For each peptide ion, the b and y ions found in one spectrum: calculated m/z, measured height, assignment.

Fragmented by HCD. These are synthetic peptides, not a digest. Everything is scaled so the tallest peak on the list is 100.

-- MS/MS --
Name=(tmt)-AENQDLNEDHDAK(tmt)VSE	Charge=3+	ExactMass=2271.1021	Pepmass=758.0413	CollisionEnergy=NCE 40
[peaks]
148.060|3 y1,301.207|17 b1
430.250|28 b2,507.775|11 y7++
544.293|22 b3,672.351|14 b4
691.419|15 y4,698.321|3 b10++
743.373|4 y11++,755.834|12 b11++
762.456|41 y5,787.378|100 b5
791.353|4 b12++,877.483|35 y6
900.462|19 b6,1014.505|25 b7
1129.569|5 y8,1143.548|6 b8
1258.575|22 b9

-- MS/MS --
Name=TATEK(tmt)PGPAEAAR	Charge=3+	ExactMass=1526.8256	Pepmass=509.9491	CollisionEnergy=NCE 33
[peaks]
173.092|24 b2,175.119|9 y1
274.140|4 b3,307.666|15 y6++
317.193|7 y3,380.724|1 b5++
384.704|18 y8++,446.236|5 y4
517.273|6 y5,563.333|19 y9++
614.326|18 y6,627.854|8 y10++
671.347|23 y7,678.378|32 y11++
713.896|1 y12++,760.440|11 b5
768.400|100 y8

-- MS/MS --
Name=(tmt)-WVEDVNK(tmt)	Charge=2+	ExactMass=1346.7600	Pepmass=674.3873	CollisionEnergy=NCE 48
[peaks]
376.276|41 y1,416.250|100 b1
490.319|28 y2,515.318|23 b2
589.387|20 y3,644.361|15 b3
704.414|6 y4,759.387|52 b4
833.457|5 y5,858.456|3 b5
932.525|4 y6

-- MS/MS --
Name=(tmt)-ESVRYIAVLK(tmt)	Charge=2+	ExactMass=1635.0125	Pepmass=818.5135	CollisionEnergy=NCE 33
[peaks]
359.213|11 b1,376.276|100 y1
446.245|8 b2,489.360|32 y2
524.803|7 b7++,545.313|7 b3
546.361|7 y7++,588.428|15 y3
595.895|7 y8++,630.879|12 b9++
639.411|89 y9++,659.465|10 y4
701.414|23 b4,935.613|28 y6
1147.667|12 b8,1260.751|26 b9

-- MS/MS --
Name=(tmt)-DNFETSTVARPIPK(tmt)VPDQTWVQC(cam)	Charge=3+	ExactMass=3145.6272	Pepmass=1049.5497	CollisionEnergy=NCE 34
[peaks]
179.048|62 y1,307.107|47 y2
345.197|100 b1,406.175|13 y3
459.240|30 b2,592.255|6 y4
606.308|26 b3,675.846|51 b10++
735.351|47 b4,780.915|17 b12++
836.399|17 b5,923.431|11 b6
1008.070|40 b14++,1024.479|15 b7
1057.604|26 b15++,1123.547|11 b8
1163.644|66 b17++,1194.584|11 b9
1227.673|19 b18++,1271.170|6 y20++
1278.197|11 b19++,1371.237|6 b20++

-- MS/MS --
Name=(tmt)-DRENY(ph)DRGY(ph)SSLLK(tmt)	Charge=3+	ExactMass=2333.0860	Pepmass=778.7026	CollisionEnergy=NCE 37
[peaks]
251.153|2 b2++,315.674|3 b3++
345.197|66 b1,372.696|3 b4++
376.276|100 y1,489.360|53 y2
494.210|2 b5++,501.298|18 b2
551.724|11 b6++,602.444|22 y3
616.834|100 y8++,629.774|17 b7++
658.285|8 b8++,674.347|6 y9++
689.476|21 y4,744.384|7 b4
776.508|21 y5,795.862|9 y10++
852.883|7 y11++,917.405|7 y12++
979.916|4 b13++,995.455|9 y13++
1019.538|6 y6,1076.559|16 y7
1102.440|15 b6

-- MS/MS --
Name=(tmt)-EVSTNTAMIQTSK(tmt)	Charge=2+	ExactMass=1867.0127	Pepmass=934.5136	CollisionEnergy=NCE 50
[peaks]
359.213|100 b1,376.276|9 y1
458.281|31 b2,463.308|7 y2
545.313|22 b3,564.355|4 y3
646.361|11 b4,692.414|1 y4
760.404|18 b5,861.452|8 b6
932.489|3 b7

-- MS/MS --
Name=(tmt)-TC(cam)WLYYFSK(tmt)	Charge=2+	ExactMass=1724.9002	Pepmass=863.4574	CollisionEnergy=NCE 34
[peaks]
376.276|65 y1,463.308|27 y2
491.249|51 b2,610.376|74 y3
677.328|59 b3,773.440|78 y4
790.412|72 b4,936.503|100 y5
953.475|63 b5,1049.587|32 y6
1116.539|46 b6,1235.666|33 y7

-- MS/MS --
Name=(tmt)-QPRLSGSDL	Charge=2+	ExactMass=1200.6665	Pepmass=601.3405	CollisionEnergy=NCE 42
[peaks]
132.102|13 y1,247.129|17 y2
334.161|3 y3,358.229|100 b1
362.737|3 b4++,391.182|2 y4
406.253|4 b5++,434.764|4 b6++
455.282|4 b2,478.214|2 y5
478.280|9 b7++,535.793|67 b8++
591.298|3 y6,611.383|2 b3
844.452|35 y8

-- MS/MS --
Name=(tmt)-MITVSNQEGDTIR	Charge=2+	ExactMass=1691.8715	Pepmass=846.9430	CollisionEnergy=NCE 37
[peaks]
175.119|62 y1,288.203|12 y2
361.211|100 b1,389.251|91 y3
474.295|51 b2,504.278|6 y4
561.299|32 y5,575.342|53 b3
674.411|32 b4,690.342|7 y6
761.443|19 b5,818.400|7 y7
875.486|11 b6,932.443|8 y8
1003.544|9 b7,1019.475|25 y9
1118.544|14 y10,1132.587|7 b8
1189.608|2 b9,1219.591|30 y11
1304.635|11 b10,1332.675|24 y12
1405.683|2 b11

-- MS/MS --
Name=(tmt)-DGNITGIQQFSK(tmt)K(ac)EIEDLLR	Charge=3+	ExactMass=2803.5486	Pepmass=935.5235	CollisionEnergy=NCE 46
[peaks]
175.119|84 y1,288.203|10 y2
345.197|39 b1,401.287|87 y3
402.219|17 b2,516.262|100 b3
629.346|29 b4,645.357|6 y5
730.393|22 b5,758.441|12 y6
787.415|49 b6,874.491|2 b12++
887.483|7 y7,900.499|14 b7
959.544|2 b13++,1028.557|9 b8
1057.589|5 y8,1156.616|2 b9
1501.879|2 y10

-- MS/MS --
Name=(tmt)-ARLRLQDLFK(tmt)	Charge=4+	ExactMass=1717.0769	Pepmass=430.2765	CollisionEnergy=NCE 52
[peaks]
229.158|38 b2++,242.836|19 b4+++
280.531|2 b5+++,285.700|4 b3++
301.207|19 b1,323.217|8 b6+++
361.559|8 b7+++,363.750|13 b4++
376.276|100 y1,420.292|51 b5++
457.308|7 b2,484.322|15 b6++
523.344|30 y2,541.835|8 b7++
570.393|16 b3,636.428|6 y3

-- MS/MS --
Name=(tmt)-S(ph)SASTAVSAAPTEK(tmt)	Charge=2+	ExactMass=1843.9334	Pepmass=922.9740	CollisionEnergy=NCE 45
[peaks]
376.276|96 y1,397.169|24 b1
484.201|5 b2,505.318|40 y2
516.300|9 y8++,555.238|12 b3
606.366|12 y3,703.419|100 y4
774.456|23 y5,845.493|9 y6
932.525|13 y7